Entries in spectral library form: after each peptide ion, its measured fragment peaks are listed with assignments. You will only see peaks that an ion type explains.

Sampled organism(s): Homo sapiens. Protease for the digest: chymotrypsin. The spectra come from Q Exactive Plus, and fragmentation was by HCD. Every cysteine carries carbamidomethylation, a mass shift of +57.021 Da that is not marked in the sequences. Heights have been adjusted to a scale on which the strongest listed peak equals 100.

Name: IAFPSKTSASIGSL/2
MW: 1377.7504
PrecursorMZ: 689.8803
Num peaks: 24
120.081 100 imm(F)
132.102 34 y_1
145.060 19 internal GS
157.133 27 a_2
159.076 5 internal SA
171.113 5 internal IG
185.128 64 b_2
201.123 15 y_2-H2O
219.133 34 y_2
258.145 21 y_3-H2O
276.155 15 y_3
313.186 11 internal PSK
332.195 14 b_3
515.283 6 y_11-H2O++
524.287 17 y_11++
572.305 9 b_12-NH3++
597.823 6 y_12++
903.488 5 b_9
950.514 6 y_10
972.515 12 b_10-H2O
990.526 13 b_10
1029.556 11 y_11-H2O
1047.565 48 y_11
1194.640 7 y_12
Reliability: 0.99

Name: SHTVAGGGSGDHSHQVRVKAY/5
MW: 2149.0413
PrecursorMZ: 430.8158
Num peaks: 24
101.071 18 imm(Q)
110.071 82 imm(H)
115.050 46 internal GG
136.076 100 imm(Y)
182.081 67 y_1
225.098 93 b_2
308.135 59 b_3-H2O
326.145 70 b_3
407.203 66 b_4-H2O
408.892 20 y_10+++
425.212 72 b_4
466.240 44 y_12+++
495.251 80 y_13+++
496.247 22 b_5
500.784 17 y_8++
514.259 72 y_14+++
533.264 80 y_15+++
544.301 21 y_9++
552.272 99 y_16+++
612.834 30 y_10++
698.857 27 y_12++
742.368 15 y_13++
742.867 16 y_13++ 13C
770.884 22 y_14++
Reliability: 0.99

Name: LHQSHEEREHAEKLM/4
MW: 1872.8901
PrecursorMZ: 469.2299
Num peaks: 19
104.053 56 imm(M)
110.071 100 imm(H)
150.058 96 y_1
223.155 31 a_2
251.150 92 b_2
263.141 27 y_2
379.209 12 b_3
440.958 94 y_14++++
441.209 96 y_14++++ 13C
537.924 54 b_13+++
541.922 18 y_13+++
571.778 11 y_9++
575.620 11 b_14+++
575.951 14 b_14+++ 13C
587.608 53 y_14+++
591.323 11 y_5
636.303 21 y_10++
742.337 20 b_12++
748.357 13 y_12++
Reliability: 0.99

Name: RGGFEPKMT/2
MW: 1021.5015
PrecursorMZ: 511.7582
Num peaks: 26
102.055 4 y_1-H2O
104.053 30 imm(M)
120.066 2 y_1
120.081 5 imm(F)
129.112 2 a_1
226.155 56 internal PK
233.096 6 y_2-H2O
251.106 15 y_2
274.134 2 b_5++
357.195 5 internal PKM
377.701 2 b_7-H2O++
379.201 2 y_3
386.709 3 b_7++
390.224 2 a_4
418.219 12 b_4
443.223 28 b_8-H2O++
452.228 33 b_8++
476.252 9 y_4
502.747 4 precursor-H2O++
519.267 19 a_5
529.250 5 b_5-H2O
530.237 4 b_5-NH3
547.261 100 b_5
644.314 13 b_6
755.385 5 b_7-NH3
772.408 45 b_7
Reliability: 0.99

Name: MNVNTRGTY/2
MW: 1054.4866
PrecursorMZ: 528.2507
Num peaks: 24
104.053 100 imm(M)
136.076 20 imm(Y)
182.081 25 y_1
186.123 14 internal NV-CO
214.118 6 internal NV
218.095 8 a_2
229.064 23 b_2-NH3
246.091 92 b_2
283.129 4 y_2
345.160 6 b_3
372.197 3 internal NTR
479.222 3 y_4-NH3
496.251 7 y_4
579.286 3 y_5-H2O
597.298 29 y_5
693.332 4 y_6-H2O
694.315 8 y_6-NH3
711.341 91 y_6
793.381 4 y_7-NH3
810.410 84 y_7
857.393 4 b_8-NH3
874.412 5 b_8
907.433 12 y_8-NH3
924.452 51 y_8
Reliability: 0.99